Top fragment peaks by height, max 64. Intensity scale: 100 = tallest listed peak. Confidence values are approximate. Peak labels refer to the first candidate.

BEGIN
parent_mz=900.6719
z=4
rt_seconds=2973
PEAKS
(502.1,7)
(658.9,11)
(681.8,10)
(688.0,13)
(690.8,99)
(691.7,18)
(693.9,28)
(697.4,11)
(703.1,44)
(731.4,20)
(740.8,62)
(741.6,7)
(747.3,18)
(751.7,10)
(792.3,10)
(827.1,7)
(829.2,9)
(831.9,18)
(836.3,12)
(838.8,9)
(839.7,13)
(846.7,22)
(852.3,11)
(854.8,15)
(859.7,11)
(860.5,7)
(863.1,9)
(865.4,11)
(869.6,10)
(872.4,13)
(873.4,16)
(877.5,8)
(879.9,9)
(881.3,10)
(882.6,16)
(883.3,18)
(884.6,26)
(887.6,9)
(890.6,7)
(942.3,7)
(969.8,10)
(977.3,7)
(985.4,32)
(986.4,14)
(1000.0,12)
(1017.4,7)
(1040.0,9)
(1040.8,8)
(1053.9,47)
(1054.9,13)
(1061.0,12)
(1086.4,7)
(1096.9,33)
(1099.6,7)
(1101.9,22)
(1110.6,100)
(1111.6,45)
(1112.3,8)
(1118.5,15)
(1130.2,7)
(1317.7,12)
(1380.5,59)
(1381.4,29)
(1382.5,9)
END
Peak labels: 1380.5 [y12], 690.8 [y12^2], 747.3 [y13^2 +I], 872.4 [y15^2 +LH], 969.8 [y17^2 +PP], 1118.5 [y19^2 +HC[Carbamidomethyl]], 502.1 [b4], 873.4 [b7 +KEN], 831.9 [b13^2], 985.4 [b16^2 +PPL], 1053.9 [b17^2 +H], 703.1 [b17^3], 1110.6 [b18^2 +I], 740.8 [b18^3], 792.3 [b20^3 +PG], 731.4 [a6], 1381.4 [y12 isotope]
Best match: RESEKENYLSEHC[Carbamidomethyl]PPLHIPGSM[Oxidation]SEVQELC[Carbamidomethyl]K
Match confidence: strong
Chemical formula: C151H239N43O53S3 | Share of listed intensity explained: 50% | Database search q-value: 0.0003 | Observed mass: 3598.658 Da | Residues the ladder does not order: R1-E4, K5-N7, Y8-E11, H12-C13, P19-G20, S21-K30

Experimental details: Enzyme used for proteolysis: trypsin. Fragment ions were generated by CID. Fragment m/z values are accurate only to about 0.5.